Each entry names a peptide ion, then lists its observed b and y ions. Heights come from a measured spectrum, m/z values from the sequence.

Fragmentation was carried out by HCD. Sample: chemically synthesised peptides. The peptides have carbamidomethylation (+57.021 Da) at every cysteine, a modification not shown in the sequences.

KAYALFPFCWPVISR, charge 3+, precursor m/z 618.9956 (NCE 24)
- peak 1284.623 / 7 [b10]
- peak 1161.587 / 2 [y9]
- peak 1098.544 / 22 [b9]
- peak 1064.535 / 4 [y8]
- peak 938.513 / 16 [b8]
- peak 917.466 / 22 [y7]
- peak 757.436 / 32 [y6]
- peak 694.392 / 39 [b6]
- peak 654.832 / 9 [y10++]
- peak 642.815 / 2 [b10++]
- peak 581.297 / 23 [y9++]
- peak 571.356 / 100 [y5]
- peak 549.776 / 5 [b9++]
- peak 547.324 / 13 [b5]
- peak 474.303 / 7 [y4]
- peak 459.237 / 6 [y7++]
- peak 396.226 / 9 [b7++]
- peak 379.221 / 8 [y6++]
- peak 375.235 / 5 [y3]
- peak 286.182 / 26 [y5++]
- peak 262.151 / 3 [y2]
- peak 175.119 / 1 [y1]

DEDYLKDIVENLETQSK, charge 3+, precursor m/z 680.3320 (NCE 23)
- peak 1334.611 / 11 [b11]
- peak 1220.568 / 15 [b10]
- peak 1091.526 / 34 [b9]
- peak 1047.532 / 6 [y9]
- peak 992.457 / 59 [b8]
- peak 948.463 / 46 [y8]
- peak 946.942 / 2 [b16++]
- peak 897.960 / 48 [y15++]
- peak 879.373 / 22 [b7]
- peak 840.446 / 13 [y14++]
- peak 819.421 / 52 [y7]
- peak 788.872 / 4 [b13++]
- peak 764.346 / 2 [b6]
- peak 758.914 / 20 [y13++]
- peak 724.351 / 24 [b12++]
- peak 705.378 / 33 [y6]
- peak 702.372 / 15 [y12++]
- peak 667.809 / 31 [b11++]
- peak 636.251 / 14 [b5]
- peak 610.788 / 19 [b10++]
- peak 592.294 / 100 [y5]
- peak 546.266 / 17 [b9++]
- peak 524.269 / 9 [y9++]
- peak 523.167 / 13 [b4]
- peak 496.732 / 12 [b8++]
- peak 474.735 / 16 [y8++]
- peak 463.251 / 41 [y4]
- peak 440.190 / 3 [b7++]
- peak 410.214 / 15 [y7++]
- peak 362.203 / 8 [y3]
- peak 360.104 / 24 [b3]
- peak 353.193 / 7 [y6++]
- peak 245.077 / 36 [b2]
- peak 234.145 / 14 [y2]
- peak 147.113 / 5 [y1]

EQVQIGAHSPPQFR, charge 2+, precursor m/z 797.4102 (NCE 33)
- peak 1336.712 / 8 [y12]
- peak 1237.644 / 20 [y11]
- peak 1109.585 / 35 [y10]
- peak 996.501 / 93 [y9]
- peak 950.469 / 12 [b9]
- peak 939.480 / 17 [y8]
- peak 868.442 / 41 [y7]
- peak 863.437 / 8 [b8]
- peak 732.889 / 2 [y13++]
- peak 731.383 / 55 [y6]
- peak 726.378 / 4 [b7]
- peak 668.860 / 17 [y12++]
- peak 655.341 / 2 [b6]
- peak 644.352 / 100 [y5]
- peak 619.325 / 6 [y11++]
- peak 598.320 / 7 [b5]
- peak 555.296 / 10 [y10++]
- peak 547.299 / 14 [y4]
- peak 498.754 / 5 [y9++]
- peak 485.235 / 16 [b4]
- peak 470.243 / 4 [y8++]
- peak 434.725 / 7 [y7++]
- peak 357.177 / 19 [b3]
- peak 322.187 / 7 [y2]
- peak 258.108 / 64 [b2]
- peak 175.119 / 14 [y1]

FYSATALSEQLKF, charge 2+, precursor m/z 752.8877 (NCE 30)
- peak 1211.594 / 9 [b11]
- peak 1194.636 / 100 [y11]
- peak 1107.604 / 31 [y10]
- peak 1036.567 / 52 [y9]
- peak 935.520 / 31 [y8]
- peak 864.483 / 41 [y7]
- peak 751.398 / 39 [y6]
- peak 670.348 / 8 [b12++]
- peak 664.366 / 13 [y5]
- peak 641.293 / 6 [b6]
- peak 535.324 / 11 [y4]
- peak 469.208 / 6 [b4]
- peak 407.265 / 12 [y3]
- peak 398.171 / 24 [b3]
- peak 311.139 / 61 [b2]
- peak 294.181 / 57 [y2]
- peak 166.086 / 25 [y1]

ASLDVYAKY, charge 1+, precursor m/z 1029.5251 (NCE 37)
- peak 649.319 / 3 [b6]
- peak 643.345 / 2 [y5]
- peak 544.277 / 8 [y4]
- peak 486.256 / 15 [b5]
- peak 387.187 / 100 [b4]
- peak 381.213 / 13 [y3]
- peak 310.176 / 37 [y2]
- peak 272.160 / 8 [b3]
- peak 182.081 / 1 [y1]
- peak 159.076 / 36 [b2]

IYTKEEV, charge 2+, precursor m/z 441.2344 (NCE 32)
- peak 768.377 / 67 [y6]
- peak 764.383 / 4 [b6]
- peak 635.340 / 3 [b5]
- peak 605.314 / 100 [y5]
- peak 504.266 / 55 [y4]
- peak 376.171 / 9 [y3]
- peak 277.155 / 17 [b2]
- peak 118.086 / 24 [y1]

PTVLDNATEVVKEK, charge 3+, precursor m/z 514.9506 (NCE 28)
- peak 1245.668 / 6 [y11]
- peak 1132.584 / 14 [y10]
- peak 1017.557 / 9 [y9]
- peak 941.457 / 14 [b9]
- peak 903.515 / 11 [y8]
- peak 832.477 / 80 [y7]
- peak 731.430 / 100 [y6]
- peak 723.396 / 83 [y13++]
- peak 711.367 / 31 [b7]
- peak 698.870 / 9 [b13++]
- peak 672.872 / 100 [y12++]
- peak 640.330 / 66 [b6]
- peak 623.338 / 77 [y11++]
- peak 602.387 / 74 [y5]
- peak 566.796 / 29 [y10++]
- peak 526.287 / 40 [b5]
- peak 509.282 / 91 [y9++]
- peak 503.319 / 63 [y4]
- peak 452.261 / 11 [y8++]
- peak 416.742 / 40 [y7++]
- peak 411.260 / 20 [b4]
- peak 404.250 / 37 [y3]
- peak 366.219 / 11 [y6++]
- peak 301.697 / 9 [y5++]
- peak 298.176 / 20 [b3]
- peak 276.155 / 17 [y2]
- peak 199.108 / 43 [b2]
- peak 147.113 / 17 [y1]

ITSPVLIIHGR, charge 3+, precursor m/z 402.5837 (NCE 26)
- peak 904.573 / 16 [y8]
- peak 807.520 / 27 [y7]
- peak 708.452 / 93 [y6]
- peak 611.376 / 3 [b6]
- peak 595.367 / 80 [y5]
- peak 546.830 / 10 [y10++]
- peak 516.316 / 3 [b10++]
- peak 498.292 / 5 [b5]
- peak 496.306 / 39 [y9++]
- peak 487.805 / 3 [b9++]
- peak 482.283 / 75 [y4]
- peak 452.790 / 100 [y8++]
- peak 404.264 / 12 [y7++]
- peak 369.199 / 39 [y3]
- peak 354.729 / 19 [y6++]
- peak 298.187 / 5 [y5++]
- peak 241.645 / 4 [y4++]
- peak 232.140 / 15 [y2]
- peak 215.139 / 26 [b2]
- peak 175.119 / 5 [y1]

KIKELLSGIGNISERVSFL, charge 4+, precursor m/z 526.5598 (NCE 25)
- peak 1153.694 / 2 [b11]
- peak 950.531 / 1 [y8]
- peak 913.031 / 23 [b17++]
- peak 869.515 / 4 [b16++]
- peak 837.446 / 44 [y7]
- peak 819.981 / 2 [b15++]
- peak 750.414 / 23 [y6]
- peak 725.492 / 1 [b6]
- peak 677.409 / 3 [b13++]
- peak 659.046 / 2 [y18+++]
- peak 658.046 / 8 [b18+++]
- peak 633.893 / 31 [b12++]
- peak 621.372 / 7 [y5]
- peak 612.408 / 1 [b5]
- peak 609.023 / 72 [b17+++]
- peak 580.012 / 22 [b16+++]
- peak 577.351 / 100 [b11++]
- peak 546.989 / 19 [b15+++]
- peak 520.329 / 9 [b10++]
- peak 491.818 / 10 [b9++]
- peak 475.769 / 3 [y8++]
- peak 465.271 / 2 [y4]
- peak 451.942 / 7 [b13+++]
- peak 435.276 / 3 [b8++]
- peak 419.227 / 7 [y7++]
- peak 366.202 / 2 [y3]
- peak 363.250 / 2 [b6++]
- peak 279.170 / 20 [y2]
- peak 132.102 / 57 [y1]

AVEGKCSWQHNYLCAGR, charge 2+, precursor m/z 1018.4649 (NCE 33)
- peak 1551.658 / 44 [y12]
- peak 1460.638 / 4 [b12]
- peak 1391.627 / 40 [y11]
- peak 1304.595 / 31 [y10]
- peak 1297.574 / 11 [b11]
- peak 1183.531 / 16 [b10]
- peak 1118.516 / 57 [y9]
- peak 1046.472 / 15 [b9]
- peak 990.457 / 100 [y8]
- peak 982.946 / 11 [y16++]
- peak 933.412 / 53 [y15++]
- peak 918.414 / 10 [b8]
- peak 868.891 / 66 [y14++]
- peak 853.398 / 65 [y7]
- peak 840.380 / 17 [y13++]
- peak 776.333 / 24 [y12++]
- peak 739.356 / 32 [y6]
- peak 732.334 / 10 [b7]
- peak 696.317 / 4 [y11++]
- peak 645.302 / 27 [b6]
- peak 576.292 / 35 [y5]
- peak 485.272 / 13 [b5]
- peak 463.208 / 49 [y4]
- peak 357.177 / 5 [b4]
- peak 303.178 / 21 [y3]
- peak 300.155 / 11 [b3]
- peak 232.140 / 16 [y2]
- peak 175.119 / 16 [y1]
- peak 171.113 / 30 [b2]

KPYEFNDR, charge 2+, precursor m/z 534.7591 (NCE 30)
- peak 940.416 / 100 [y7]
- peak 894.399 / 6 [b7]
- peak 843.363 / 48 [y6]
- peak 680.300 / 29 [y5]
- peak 551.257 / 22 [y4]
- peak 518.261 / 3 [b4]
- peak 470.712 / 69 [y7++]
- peak 422.185 / 1 [y6++]
- peak 404.189 / 3 [y3]
- peak 389.218 / 4 [b3]
- peak 290.146 / 1 [y2]
- peak 226.155 / 17 [b2]
- peak 175.119 / 33 [y1]

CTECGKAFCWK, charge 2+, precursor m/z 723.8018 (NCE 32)
- peak 1185.518 / 76 [y9]
- peak 1114.411 / 40 [b9]
- peak 1056.475 / 100 [y8]
- peak 954.381 / 25 [b8]
- peak 896.445 / 91 [y7]
- peak 807.312 / 21 [b7]
- peak 711.328 / 77 [y5]
- peak 643.786 / 28 [y10++]
- peak 640.291 / 47 [y4]
- peak 528.741 / 30 [y8++]
- peak 493.223 / 67 [y3]
- peak 391.128 / 37 [b3]
- peak 333.192 / 75 [y2]
- peak 262.086 / 69 [b2]
- peak 147.113 / 64 [y1]

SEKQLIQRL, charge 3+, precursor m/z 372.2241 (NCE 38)
- peak 770.488 / 8 [y6]
- peak 642.430 / 11 [y5]
- peak 586.320 / 5 [b5]
- peak 529.346 / 36 [y4]
- peak 473.235 / 28 [b4]
- peak 416.262 / 100 [y3]
- peak 345.177 / 6 [b3]
- peak 288.203 / 9 [y2]
- peak 237.121 / 1 [b4++]
- peak 217.082 / 7 [b2]
- peak 132.102 / 6 [y1]